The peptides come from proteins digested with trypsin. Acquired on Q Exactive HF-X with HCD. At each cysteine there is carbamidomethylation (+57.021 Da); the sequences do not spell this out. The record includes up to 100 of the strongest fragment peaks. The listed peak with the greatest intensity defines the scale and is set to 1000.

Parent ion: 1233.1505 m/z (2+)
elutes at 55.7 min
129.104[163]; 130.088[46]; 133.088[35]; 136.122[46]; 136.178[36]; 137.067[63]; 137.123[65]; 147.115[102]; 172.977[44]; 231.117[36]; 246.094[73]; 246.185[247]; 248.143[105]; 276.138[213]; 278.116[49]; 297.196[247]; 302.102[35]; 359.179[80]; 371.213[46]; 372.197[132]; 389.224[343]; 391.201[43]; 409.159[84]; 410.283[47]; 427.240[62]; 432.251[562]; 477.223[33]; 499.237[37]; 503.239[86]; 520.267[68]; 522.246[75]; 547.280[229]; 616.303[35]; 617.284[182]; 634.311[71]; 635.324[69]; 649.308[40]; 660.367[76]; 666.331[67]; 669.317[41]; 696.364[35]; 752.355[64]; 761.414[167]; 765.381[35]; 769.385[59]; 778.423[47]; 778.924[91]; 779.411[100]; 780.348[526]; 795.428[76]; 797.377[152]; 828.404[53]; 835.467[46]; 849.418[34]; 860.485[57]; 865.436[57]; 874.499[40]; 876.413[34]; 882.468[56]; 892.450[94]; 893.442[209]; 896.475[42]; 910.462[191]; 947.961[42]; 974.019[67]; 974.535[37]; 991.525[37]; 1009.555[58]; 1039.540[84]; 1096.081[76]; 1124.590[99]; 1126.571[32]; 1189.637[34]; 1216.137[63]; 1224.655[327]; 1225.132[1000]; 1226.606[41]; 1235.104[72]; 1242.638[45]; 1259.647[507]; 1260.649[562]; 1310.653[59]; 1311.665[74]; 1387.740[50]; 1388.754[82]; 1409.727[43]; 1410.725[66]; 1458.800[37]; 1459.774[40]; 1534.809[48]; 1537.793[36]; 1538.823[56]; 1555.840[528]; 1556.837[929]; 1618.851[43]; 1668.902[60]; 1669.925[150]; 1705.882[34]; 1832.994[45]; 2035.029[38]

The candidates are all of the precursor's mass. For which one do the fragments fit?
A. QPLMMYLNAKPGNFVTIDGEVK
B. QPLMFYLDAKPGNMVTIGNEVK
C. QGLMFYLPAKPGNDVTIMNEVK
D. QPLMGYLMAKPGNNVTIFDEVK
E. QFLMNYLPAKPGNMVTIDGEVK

Candidate E.

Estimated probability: 99%
Peak labels:
ion	m/z
y1-H2O	129.104
y1-NH3	130.088
y1	147.115
int(MN)	246.094
y2	246.185
a2	248.143
b2	276.138
int(NY)	278.116
int(PAK)	297.196
int(DGE)	302.102
int(LMN)	359.179
b3-H2O	371.213
b3-NH3	372.197
b3	389.224
int(NYL)	391.201
int(MNY)	409.159
int(LPAK)	410.283
y4	432.251
int(PGNMV)	499.237
b4-NH3	503.239
b4	520.267
int(LMNY)	522.246
y5	547.280
b5-H2O	616.303
b5-NH3	617.284
b5	634.311
y6	660.367
y7	761.414
a6	769.385
y15^2	778.423
b6-NH3	780.348
b6	797.377
y8	860.485
a7	882.468
b7-H2O	892.450
b7-NH3	893.442
b7	910.462
y9	991.525
y12	1259.647
y12 M+1	1260.649
y13	1387.740
y13 M+1	1388.754
y15-NH3	1538.823
y15	1555.840
y15 M+1	1556.837